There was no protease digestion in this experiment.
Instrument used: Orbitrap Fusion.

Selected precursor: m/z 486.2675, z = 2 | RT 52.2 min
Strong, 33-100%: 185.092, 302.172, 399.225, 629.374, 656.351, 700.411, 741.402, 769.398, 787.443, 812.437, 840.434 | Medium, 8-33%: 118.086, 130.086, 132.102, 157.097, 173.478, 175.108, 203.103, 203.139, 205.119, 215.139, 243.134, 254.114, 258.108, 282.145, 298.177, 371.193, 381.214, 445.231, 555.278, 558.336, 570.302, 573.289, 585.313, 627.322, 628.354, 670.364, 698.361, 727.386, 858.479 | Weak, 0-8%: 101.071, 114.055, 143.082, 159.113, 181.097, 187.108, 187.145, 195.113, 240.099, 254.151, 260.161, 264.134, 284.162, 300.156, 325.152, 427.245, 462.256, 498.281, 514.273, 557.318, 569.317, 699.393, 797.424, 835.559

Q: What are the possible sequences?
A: (+42.01)-AASAARGAAAL
Match confidence: 99%

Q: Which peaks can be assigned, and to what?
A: y1 132.102; y2 203.139; y6 558.336; y7 629.374; y8 700.411; y9 787.443; y10 858.479; b1 114.055; b2 185.092; b6 570.302; b7 627.322; b8 698.361; b9 769.398; b10 840.434; b3-H2O 254.114; b4-H2O 325.152; a2 157.097; a8 670.364; a9 741.402; a10 812.437; internal AA 143.082

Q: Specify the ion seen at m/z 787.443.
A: It is y9 at m/z 787.443: the last 9 residues (SAARGAAAL), charge 1+.